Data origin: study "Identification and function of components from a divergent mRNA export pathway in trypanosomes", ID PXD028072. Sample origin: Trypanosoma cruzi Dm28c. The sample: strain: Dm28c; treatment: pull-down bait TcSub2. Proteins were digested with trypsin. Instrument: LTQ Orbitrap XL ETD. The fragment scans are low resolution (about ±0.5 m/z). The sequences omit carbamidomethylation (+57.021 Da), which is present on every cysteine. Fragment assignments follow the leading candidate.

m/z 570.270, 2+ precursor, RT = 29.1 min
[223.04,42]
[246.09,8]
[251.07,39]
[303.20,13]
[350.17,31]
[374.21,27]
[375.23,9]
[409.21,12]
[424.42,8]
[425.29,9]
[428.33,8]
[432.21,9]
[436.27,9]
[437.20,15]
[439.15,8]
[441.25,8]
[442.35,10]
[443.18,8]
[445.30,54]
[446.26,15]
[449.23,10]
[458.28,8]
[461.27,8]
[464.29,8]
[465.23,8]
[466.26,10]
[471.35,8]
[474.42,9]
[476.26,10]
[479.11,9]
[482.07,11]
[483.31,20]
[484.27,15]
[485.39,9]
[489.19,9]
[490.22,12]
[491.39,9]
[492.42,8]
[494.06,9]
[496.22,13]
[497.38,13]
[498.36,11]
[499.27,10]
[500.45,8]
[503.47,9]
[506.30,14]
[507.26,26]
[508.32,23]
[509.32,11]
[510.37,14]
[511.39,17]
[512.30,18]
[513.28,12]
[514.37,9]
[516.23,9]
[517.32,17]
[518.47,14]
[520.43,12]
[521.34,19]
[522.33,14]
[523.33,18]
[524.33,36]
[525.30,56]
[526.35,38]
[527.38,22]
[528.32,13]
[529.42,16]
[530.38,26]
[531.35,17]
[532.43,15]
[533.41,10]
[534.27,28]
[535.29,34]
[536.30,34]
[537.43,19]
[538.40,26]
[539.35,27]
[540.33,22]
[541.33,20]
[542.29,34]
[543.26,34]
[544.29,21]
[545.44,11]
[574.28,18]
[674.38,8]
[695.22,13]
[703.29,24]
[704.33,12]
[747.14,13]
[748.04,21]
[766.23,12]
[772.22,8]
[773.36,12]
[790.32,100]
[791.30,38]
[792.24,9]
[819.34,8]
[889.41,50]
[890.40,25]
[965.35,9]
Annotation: a2 (223.04), b2 (251.07), y2 (303.20), b3 (350.17), y3 (374.21), y3 13C (375.23), a4 (409.21), y4-NH3 (428.33), b4 (437.20), y4 or y8 2+ (445.30), y5 (574.28), b6 (695.22), y6 (703.29), y6 13C (704.33), b7 (766.23), y7-H2O (772.22), y7-NH3 (773.36), y7 (790.32), y7 13C (791.30), b8-H2O (819.34), y8 (889.41), y8 13C (890.40), b9 (965.35)
Leading candidate: SYVSEEAAQR
Confidence in the match: almost certain
Modified residues: none
Elemental formula: C47H74N14O19
Share of listed intensity explained: 33%
Bonds covered: 8 of 9
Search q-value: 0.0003
Protein match: Cysteine dioxygenase (TCDM_01935, V5BT74)
Residues: 34-43
Species: Trypanosoma cruzi
Measured neutral mass: 1138.525 Da
Residues whose order the peaks leave open: S1-Y2